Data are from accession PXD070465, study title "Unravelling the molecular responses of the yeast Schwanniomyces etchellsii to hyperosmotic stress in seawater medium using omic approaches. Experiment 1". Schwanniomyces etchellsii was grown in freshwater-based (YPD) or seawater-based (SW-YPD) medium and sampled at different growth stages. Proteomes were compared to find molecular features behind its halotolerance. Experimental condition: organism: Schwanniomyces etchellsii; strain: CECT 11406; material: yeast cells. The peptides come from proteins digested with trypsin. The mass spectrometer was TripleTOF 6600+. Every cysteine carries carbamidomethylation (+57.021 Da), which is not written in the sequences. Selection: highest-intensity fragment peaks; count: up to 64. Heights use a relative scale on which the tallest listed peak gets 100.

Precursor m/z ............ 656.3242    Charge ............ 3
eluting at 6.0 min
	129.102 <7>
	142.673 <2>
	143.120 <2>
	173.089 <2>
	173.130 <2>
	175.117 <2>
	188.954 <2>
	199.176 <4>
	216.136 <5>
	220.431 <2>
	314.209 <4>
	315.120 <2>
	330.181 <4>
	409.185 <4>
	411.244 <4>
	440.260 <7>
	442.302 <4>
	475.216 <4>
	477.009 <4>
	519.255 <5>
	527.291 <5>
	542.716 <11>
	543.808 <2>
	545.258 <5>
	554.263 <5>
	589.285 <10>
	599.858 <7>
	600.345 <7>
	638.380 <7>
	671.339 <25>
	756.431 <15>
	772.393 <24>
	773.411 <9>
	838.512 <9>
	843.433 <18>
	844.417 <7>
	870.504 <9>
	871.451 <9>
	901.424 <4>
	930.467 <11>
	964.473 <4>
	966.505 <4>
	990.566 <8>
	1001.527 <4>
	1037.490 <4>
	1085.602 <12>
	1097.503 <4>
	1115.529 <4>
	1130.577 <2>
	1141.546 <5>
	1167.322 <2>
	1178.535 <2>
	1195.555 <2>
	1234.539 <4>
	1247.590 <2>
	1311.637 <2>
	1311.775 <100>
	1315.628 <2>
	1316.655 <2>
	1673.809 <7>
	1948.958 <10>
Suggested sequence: GVHDDKSINASATGSSPAPR
Confidence: 99%
Modified residues: none; Monoisotopic mass: 1965.9504 Da; Precursor mass error: +0.2 ppm; Matched intensity: 32%; Bonds covered: 10 of 19; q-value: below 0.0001; Order not shown by the fragments: G1-H3, D5-I8, N9-A10, G14-S15, P17-P19
Fragment assignments: {"a2": 129.102, "y1": 175.117, "b4": 409.185, "y4": 440.260, "b9-NH3 2+": 475.216, "b10 2+": 519.255, "y5": 527.291, "b11-NH3 2+": 554.263, "b12-H2O 2+": 589.285, "y7": 671.339, "y8": 772.393, "y9": 843.433, "y10": 930.467, "b10": 1037.490, "y12": 1115.529, "b12-NH3": 1178.535, "b12": 1195.555, "y17": 1673.809}